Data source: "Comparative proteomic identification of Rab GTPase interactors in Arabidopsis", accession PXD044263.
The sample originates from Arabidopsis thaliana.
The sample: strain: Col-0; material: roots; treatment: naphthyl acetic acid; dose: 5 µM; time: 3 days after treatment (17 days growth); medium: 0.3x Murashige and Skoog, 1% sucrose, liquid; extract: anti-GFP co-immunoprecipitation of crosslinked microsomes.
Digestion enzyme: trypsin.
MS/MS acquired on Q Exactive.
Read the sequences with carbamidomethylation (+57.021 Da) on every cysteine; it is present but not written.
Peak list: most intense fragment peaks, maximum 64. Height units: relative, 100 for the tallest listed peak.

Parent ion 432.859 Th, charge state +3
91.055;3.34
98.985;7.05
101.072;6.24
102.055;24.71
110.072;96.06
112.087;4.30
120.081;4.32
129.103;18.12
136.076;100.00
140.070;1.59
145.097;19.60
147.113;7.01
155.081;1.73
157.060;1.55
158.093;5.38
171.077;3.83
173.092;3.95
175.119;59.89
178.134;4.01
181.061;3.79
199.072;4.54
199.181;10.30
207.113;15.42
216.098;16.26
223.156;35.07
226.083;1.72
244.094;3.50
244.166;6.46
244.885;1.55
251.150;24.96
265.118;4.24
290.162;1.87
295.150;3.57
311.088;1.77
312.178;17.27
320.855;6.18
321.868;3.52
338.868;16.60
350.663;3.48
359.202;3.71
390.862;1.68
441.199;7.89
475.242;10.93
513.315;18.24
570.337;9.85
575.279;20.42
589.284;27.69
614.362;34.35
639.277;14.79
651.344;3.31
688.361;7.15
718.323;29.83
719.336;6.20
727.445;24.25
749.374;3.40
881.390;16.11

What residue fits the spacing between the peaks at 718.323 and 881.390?
Here the gap is 163.067, a match for tyrosine (Y) with its residue mass of 163.063.

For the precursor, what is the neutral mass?
1295.555 Da, found by subtracting 1.00728 from the m/z and multiplying the difference by 3.

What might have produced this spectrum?
NETAYENYHR - firm, 99%

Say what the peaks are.
136.076 is immonium Y, 110.072 is immonium H, 175.119 is y1+, 718.323 is y5+, 589.284 is y4+, 102.055 is immonium E, 145.097 is TA-CO internal, 312.178 is y2+, 216.098 is a2+, 881.390 is y6+, 475.242 is y3+, 441.199 is y6++, 158.093 is y1-NH3+, 112.087 is immonium R-NH3, 173.092 is TA internal, 244.094 is b2+, 350.663 is y5-H2O++, 155.081 is TA-H2O internal, 226.083 is b2-H2O+

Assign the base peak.
The annotation at m/z 136.076 is immonium Y, which stands for the immonium ion of tyrosine.